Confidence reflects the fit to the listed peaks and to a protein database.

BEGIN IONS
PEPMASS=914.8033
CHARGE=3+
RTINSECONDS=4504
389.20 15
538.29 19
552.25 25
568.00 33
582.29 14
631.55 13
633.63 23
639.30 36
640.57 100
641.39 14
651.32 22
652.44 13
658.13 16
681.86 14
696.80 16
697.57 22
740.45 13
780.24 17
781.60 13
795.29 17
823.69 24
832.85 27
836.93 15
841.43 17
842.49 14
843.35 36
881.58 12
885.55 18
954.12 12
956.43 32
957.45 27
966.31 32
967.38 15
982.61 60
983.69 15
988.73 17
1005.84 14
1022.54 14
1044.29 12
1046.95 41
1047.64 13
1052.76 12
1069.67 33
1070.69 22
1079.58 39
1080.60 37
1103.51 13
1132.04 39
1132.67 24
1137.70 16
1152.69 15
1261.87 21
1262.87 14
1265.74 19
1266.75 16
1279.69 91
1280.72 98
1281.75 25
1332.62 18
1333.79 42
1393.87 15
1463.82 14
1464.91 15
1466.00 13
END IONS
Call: [Gln->pyro-Glu]-QSPGQGLEWIGTIIPLIDTTSYNQK (0.99)
PTMs: cyclisation to pyroglutamate on the N-terminus
Chemical formula: C124H192N30O40
Monoisotopic mass: 2741.3912 Da
Intensity explained: 42%
Bond coverage: 14 of 24
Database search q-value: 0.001
Labelled peaks:
389.20	y3+
552.25	y4+
639.30	y5+
740.45	y6+
841.43	y7+
956.43	y8+
1069.67	y9+
1279.69	y11+
640.57	y11++
696.80	y12++
1046.95	y18++
1132.04	y20++
538.29	b6+
651.32	b7+
966.31	b9+
1079.58	b10+
1463.82	b14+
1052.76	b20++
1332.62	b13-H2O+
967.38	b9+ M+1
1070.69	y9+ M+1
1464.91	b14+ M+1

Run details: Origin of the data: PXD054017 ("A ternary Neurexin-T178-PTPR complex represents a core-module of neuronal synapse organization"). Species in the dataset: Mus musculus and Rattus norvegicus. Conditions of this sample: material: brain membrane fraction; treatment: affinity purification with anti-NLGN3; method: Orbitrap Elite, CID top10. Cleaved with trypsin. The technique used to fragment the peptides was CID. Fragment m/z values are accurate only to about 0.5.